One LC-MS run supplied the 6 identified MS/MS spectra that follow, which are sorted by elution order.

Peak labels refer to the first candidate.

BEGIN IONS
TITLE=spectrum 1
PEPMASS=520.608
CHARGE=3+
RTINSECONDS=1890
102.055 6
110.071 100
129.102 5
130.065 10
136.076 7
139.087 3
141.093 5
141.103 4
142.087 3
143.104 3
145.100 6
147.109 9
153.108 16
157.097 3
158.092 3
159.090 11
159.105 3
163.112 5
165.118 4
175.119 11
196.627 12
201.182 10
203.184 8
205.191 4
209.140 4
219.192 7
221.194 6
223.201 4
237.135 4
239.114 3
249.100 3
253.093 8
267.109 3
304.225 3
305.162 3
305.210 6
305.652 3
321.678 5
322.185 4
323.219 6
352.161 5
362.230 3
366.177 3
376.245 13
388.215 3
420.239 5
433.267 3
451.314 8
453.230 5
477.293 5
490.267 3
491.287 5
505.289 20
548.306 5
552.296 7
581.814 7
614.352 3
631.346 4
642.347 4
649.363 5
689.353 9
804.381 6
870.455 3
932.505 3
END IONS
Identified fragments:
175.119: y1+ +R
322.185: y2+ +F
453.230: y3+ +M
552.296: y4+ +V
689.353: y5+ +H
804.381: y6+ +D
376.245: b1+ +(itraq8)-A
505.289: b2+ +E
642.347: b3+ +H
321.678: b3++
870.455: b5+ +LD
158.092: y1-NH3+
305.162: y2-NH3+
477.293: a2+
614.352: a3+
209.140: int(HV-CO)
237.135: int(HV)
239.114: int(EH-CO)
253.093: int(DH)
267.109: int(EH)
352.161: int(DHV)
366.177: int(HLD)
102.055: imm. E
110.071: imm. H
305.210: tag ion
Best hit: (itraq8)-AEHLDHVMFR at M+1 [confident, 99%]
Modified residues: an iTRAQ 8-plex tag on the N-terminus; Calculated monoisotopic mass: 1557.8029 Da; Cleavages seen: 9 of 9

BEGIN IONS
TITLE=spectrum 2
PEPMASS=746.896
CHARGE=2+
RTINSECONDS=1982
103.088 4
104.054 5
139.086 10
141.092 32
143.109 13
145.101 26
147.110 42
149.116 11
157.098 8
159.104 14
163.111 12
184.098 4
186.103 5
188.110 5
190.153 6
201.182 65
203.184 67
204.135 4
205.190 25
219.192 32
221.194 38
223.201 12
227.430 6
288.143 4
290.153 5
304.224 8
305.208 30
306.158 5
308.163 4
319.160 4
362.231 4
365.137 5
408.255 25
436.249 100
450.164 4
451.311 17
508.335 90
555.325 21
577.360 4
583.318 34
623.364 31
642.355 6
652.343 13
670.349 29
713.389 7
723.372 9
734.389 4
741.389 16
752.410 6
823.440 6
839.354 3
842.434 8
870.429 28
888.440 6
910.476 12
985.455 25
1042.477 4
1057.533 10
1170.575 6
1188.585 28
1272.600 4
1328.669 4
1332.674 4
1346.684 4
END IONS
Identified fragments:
451.311: y1+ +K(itraq8)
508.335: y2+ +G
623.364: y3+ +N(deam)
752.410: y4+ +E
823.440: y5+ +A
910.476: y6+ +S
1057.533: y7+ +F
436.249: b1+ +(itraq8)-M
583.318: b2+ +F
670.349: b3+ +S
741.389: b4+ +A
870.429: b5+ +E
985.455: b6+ +N(deam)
1042.477: b7+ +G
734.389: y4-H2O+
652.343: b3-H2O+
723.372: b4-H2O+
408.255: a1+
555.325: a2+
642.355: a3+
713.389: a4+
842.434: a5+
104.054: imm. M
Best hit: (itraq8)-MFSAEN(deam)GK(itraq8) [confident, 99%]
Modified residues: an iTRAQ 8-plex tag on the N-terminus, deamidation on N6 and an iTRAQ 8-plex tag on K8; Calculated monoisotopic mass: 1491.7853 Da; Cleavages seen: 7 of 7; Taxon: Capra hircus

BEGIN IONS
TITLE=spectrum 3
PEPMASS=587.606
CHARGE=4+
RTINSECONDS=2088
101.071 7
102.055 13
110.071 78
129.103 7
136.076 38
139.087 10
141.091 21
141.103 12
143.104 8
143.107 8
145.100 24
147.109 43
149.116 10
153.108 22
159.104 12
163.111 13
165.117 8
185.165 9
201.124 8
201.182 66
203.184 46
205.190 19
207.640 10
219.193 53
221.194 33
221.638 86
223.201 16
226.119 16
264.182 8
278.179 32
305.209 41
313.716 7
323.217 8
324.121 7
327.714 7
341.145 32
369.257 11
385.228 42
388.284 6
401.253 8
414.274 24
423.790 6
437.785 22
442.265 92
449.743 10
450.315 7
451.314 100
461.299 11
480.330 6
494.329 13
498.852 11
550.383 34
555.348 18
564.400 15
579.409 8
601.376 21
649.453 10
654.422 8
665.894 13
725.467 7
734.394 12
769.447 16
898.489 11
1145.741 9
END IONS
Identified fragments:
451.314: y1+ +K(itraq8)
498.852: y3++ +IK(itraq8)
725.467: y7++
442.265: b1+ +(itraq8)-H
221.638: b1++
555.348: b2+ +L
278.179: b2++
654.422: b3+ +V
327.714: b3++
769.447: b4+ +D
385.228: b4++
898.489: b5+ +E
449.743: b5++
414.274: a1+
341.145: int(PQN(deam))
101.071: imm. Q
102.055: imm. E
110.071: imm. H
305.209: tag ion
Best hit: (itraq8)-HLVDEPQN(deam)LIK(itraq8)K(itraq8) [fairly confident, 85%]; alternatively (itraq8)-HLVDEPQ(deam)NLIK(itraq8)K(itraq8) [doubtful, 5%]
Modified residues: an iTRAQ 8-plex tag on the N-terminus, deamidation on N8, an iTRAQ 8-plex tag on K11 and an iTRAQ 8-plex tag on K12; Calculated monoisotopic mass: 2346.4039 Da; Cleavages seen: 7 of 11

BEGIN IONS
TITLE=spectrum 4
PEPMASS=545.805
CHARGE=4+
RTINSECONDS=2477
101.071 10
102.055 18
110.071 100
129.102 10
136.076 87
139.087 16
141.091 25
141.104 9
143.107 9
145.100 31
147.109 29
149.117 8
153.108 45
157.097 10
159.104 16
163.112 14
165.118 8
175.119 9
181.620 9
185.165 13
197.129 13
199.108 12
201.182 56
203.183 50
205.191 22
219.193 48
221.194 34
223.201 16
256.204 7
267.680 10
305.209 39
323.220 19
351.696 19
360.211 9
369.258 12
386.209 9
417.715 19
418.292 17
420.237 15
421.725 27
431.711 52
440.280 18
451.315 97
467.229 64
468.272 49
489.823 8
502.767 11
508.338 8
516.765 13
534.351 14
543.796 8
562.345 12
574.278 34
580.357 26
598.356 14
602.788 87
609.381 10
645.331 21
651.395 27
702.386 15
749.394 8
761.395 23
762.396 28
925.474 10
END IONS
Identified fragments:
451.315: y1+ +K(itraq8)
580.357: y2+ +E
651.395: y3+ +A
468.272: b1+ +(itraq8)-Y
702.386: b3+ +PH
351.696: b3++
431.711: b4++ +C(cam)
467.229: b5++ +A
516.765: b6++ +V
574.278: b7++ +N(deam)
602.788: b8++ +G
562.345: y2-H2O+
440.280: a1+
102.055: imm. E
110.071: imm. H
136.076: imm. Y
305.209: tag ion
Best hit: (itraq8)-YPHC(cam)AVN(deam)GLLVAEK(itraq8) [confident, 98%]
Modified residues: an iTRAQ 8-plex tag on the N-terminus, carbamidomethylation on C4, deamidation on N7 and an iTRAQ 8-plex tag on K14; Calculated monoisotopic mass: 2179.1921 Da; Cleavages seen: 10 of 13

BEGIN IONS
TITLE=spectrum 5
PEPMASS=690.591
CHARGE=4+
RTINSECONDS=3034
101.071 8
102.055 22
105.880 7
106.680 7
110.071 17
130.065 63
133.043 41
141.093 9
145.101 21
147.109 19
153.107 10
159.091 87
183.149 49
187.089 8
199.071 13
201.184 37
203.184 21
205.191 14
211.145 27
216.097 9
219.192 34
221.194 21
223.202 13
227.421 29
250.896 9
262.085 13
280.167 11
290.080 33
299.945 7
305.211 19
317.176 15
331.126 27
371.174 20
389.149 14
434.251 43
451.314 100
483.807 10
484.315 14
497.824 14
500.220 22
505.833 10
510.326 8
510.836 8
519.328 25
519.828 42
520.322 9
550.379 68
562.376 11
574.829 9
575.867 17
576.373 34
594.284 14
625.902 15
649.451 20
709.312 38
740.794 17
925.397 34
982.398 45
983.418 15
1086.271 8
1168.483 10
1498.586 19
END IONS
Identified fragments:
451.314: y1+ +K(itraq8)
550.379: y2+ +V
649.451: y3+ +V
574.829: y7++
434.251: b1+ +(itraq8)-E
594.284: b2+ +C(cam)
709.312: b3+ +D
925.397: b5+ +TN(deam)
982.398: b6+ +G
1168.483: b7+ +W
1498.586: b10+ +TND
371.174: int(PIC(cam))
102.055: imm. E
133.043: imm. C(cam)
159.091: imm. W
305.211: tag ion
Best hit: (itraq8)-EC(cam)DTN(deam)GWTNDIPIC(cam)EVVK(itraq8) [fairly confident, 95%]
Modified residues: an iTRAQ 8-plex tag on the N-terminus, carbamidomethylation on C2, deamidation on N5, carbamidomethylation on C14 and an iTRAQ 8-plex tag on K18; Calculated monoisotopic mass: 2758.3403 Da; Cleavages seen: 11 of 17; Taxon: Capra hircus

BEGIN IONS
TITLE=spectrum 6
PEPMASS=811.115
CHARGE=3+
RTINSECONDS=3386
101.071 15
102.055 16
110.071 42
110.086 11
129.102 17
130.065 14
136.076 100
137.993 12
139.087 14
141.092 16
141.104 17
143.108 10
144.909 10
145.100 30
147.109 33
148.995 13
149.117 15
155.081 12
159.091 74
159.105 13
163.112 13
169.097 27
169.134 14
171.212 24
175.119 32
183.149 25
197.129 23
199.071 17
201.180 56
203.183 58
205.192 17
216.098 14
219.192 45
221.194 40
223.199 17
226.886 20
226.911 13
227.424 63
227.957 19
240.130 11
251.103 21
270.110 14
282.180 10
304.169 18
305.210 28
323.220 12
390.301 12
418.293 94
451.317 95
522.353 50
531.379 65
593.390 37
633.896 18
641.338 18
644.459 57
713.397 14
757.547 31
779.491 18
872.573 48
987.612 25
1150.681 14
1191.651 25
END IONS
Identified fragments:
451.317: y1+ +K(itraq8)
522.353: y2+ +A
593.390: y3+ +A
641.338: y9++
418.293: b1+ +(itraq8)-L
531.379: b2+ +I
644.459: b3+ +I
757.547: b4+ +L
872.573: b5+ +D
390.301: a1+
216.098: int(SQ)
251.103: int(YS)
101.071: imm. Q
102.055: imm. E
136.076: imm. Y
159.091: imm. W
305.210: tag ion
Best hit: (itraq8)-LIILDN(deam)YSQASEWAAK(itraq8) [fairly confident, 90%]
Modified residues: an iTRAQ 8-plex tag on the N-terminus, deamidation on N6 and an iTRAQ 8-plex tag on K16; Calculated monoisotopic mass: 2430.3256 Da; Cleavages seen: 9 of 15

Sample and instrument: Organism of origin: Capra hircus. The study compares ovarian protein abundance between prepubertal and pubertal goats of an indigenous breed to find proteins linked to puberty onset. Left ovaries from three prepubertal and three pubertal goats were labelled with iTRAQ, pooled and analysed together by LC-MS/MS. Recorded for this sample: strain: Anhui white goat; material: ovary; itraq mix: prepubertal and pubertal ovaries. Protease for the digest: trypsin. Acquisition instrument: Q Exactive HF.